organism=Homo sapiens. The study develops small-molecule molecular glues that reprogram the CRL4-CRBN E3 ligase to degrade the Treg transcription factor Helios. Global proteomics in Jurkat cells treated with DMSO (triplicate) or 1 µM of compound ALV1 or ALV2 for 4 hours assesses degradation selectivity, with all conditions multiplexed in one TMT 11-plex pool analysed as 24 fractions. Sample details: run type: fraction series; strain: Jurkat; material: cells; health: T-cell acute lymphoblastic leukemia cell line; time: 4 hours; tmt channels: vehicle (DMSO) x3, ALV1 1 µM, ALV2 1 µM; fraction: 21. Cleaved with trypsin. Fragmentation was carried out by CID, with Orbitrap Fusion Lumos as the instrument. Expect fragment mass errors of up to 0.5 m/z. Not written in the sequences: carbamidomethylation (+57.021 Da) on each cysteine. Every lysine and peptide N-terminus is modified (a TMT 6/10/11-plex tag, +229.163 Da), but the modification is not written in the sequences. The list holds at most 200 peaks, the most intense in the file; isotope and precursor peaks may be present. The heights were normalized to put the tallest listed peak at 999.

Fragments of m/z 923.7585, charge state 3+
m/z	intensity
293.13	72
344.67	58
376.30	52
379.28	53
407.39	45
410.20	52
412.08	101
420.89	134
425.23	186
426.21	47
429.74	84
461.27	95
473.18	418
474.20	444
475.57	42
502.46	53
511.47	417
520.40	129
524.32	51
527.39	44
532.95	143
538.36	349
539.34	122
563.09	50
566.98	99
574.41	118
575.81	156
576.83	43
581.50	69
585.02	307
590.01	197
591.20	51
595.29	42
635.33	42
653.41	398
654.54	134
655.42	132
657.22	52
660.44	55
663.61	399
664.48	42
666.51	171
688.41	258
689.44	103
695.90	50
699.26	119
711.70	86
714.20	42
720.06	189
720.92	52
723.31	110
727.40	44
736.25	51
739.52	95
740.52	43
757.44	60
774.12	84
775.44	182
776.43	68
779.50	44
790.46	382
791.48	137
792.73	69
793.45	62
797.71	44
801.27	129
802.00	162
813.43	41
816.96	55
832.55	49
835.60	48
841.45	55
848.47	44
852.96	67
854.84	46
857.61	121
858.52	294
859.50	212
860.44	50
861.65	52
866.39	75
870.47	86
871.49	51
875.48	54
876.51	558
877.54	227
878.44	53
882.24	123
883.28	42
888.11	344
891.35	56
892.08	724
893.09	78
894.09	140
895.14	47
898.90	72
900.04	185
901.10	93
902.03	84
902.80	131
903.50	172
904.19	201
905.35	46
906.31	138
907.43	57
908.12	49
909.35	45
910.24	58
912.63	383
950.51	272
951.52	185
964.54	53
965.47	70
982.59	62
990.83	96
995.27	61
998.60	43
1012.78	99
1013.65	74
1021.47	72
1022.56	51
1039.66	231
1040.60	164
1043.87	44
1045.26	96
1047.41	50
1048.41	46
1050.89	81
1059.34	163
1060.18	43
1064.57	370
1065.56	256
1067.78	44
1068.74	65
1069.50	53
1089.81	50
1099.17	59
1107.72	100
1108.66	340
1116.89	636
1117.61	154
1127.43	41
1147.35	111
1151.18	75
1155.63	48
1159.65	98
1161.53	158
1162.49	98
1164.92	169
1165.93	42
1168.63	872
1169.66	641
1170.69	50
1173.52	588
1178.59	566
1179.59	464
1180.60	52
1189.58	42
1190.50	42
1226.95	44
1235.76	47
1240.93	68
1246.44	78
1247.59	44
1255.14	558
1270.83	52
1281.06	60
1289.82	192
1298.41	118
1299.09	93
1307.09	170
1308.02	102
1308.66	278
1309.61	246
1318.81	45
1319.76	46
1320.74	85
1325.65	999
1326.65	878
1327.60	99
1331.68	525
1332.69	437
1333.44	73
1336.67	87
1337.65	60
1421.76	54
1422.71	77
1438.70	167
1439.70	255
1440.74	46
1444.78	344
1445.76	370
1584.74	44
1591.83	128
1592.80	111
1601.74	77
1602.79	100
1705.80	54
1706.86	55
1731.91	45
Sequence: ACLNSTYEYIFNNCHDLYSR, probability 99%
PTMs: only the fixed ones | Elemental formula: C118[13C]4H178N31[15N]O38S2 | Monoisotopic mass: 2768.2526 Da | Precursor mass error: +0.4 ppm | Share of listed intensity explained: 53% | Precursor neutral mass: 2768.254 Da
Assigned peaks: [(425.23, "y3"), (426.21, "y3 13C"), (461.27, "b2"), (520.40, "y4-H2O or b7^2+"), (532.95, "y8^2+"), (538.36, "y4"), (539.34, "y4 13C"), (574.41, "b3"), (585.02, "b8^2+"), (590.01, "y9^2+"), (653.41, "y5"), (654.54, "y5 13C"), (663.61, "y10^2+"), (688.41, "b4"), (689.44, "b4 13C"), (720.06, "y11^2+"), (757.44, "b5-H2O"), (775.44, "b5"), (776.43, "b5 13C"), (790.46, "y6"), (791.48, "y6 13C"), (858.52, "b6-H2O"), (876.51, "b6"), (877.54, "b6 13C"), (950.51, "y7"), (951.52, "y7 13C"), (990.83, "b14^2+"), (1039.66, "b7"), (1040.60, "b7 13C"), (1059.34, "b15^2+"), (1064.57, "y8"), (1065.56, "y8 13C"), (1107.72, "b16-H2O^2+"), (1116.89, "b16^2+"), (1161.53, "y9-NH3"), (1162.49, "y9-NH3 13C"), (1168.63, "b8"), (1169.66, "b8 13C"), (1173.52, "b17^2+"), (1178.59, "y9"), (1179.59, "y9 13C"), (1298.41, "b19^2+"), (1308.66, "y10-NH3"), (1309.61, "y10-NH3 13C"), (1325.65, "y10"), (1326.65, "y10 13C"), (1331.68, "b9"), (1332.69, "b9 13C"), (1438.70, "y11"), (1444.78, "b10"), (1445.76, "b10 13C"), (1591.83, "b11"), (1592.80, "b11 13C"), (1601.74, "y12"), (1705.80, "b12"), (1706.86, "b12 13C")]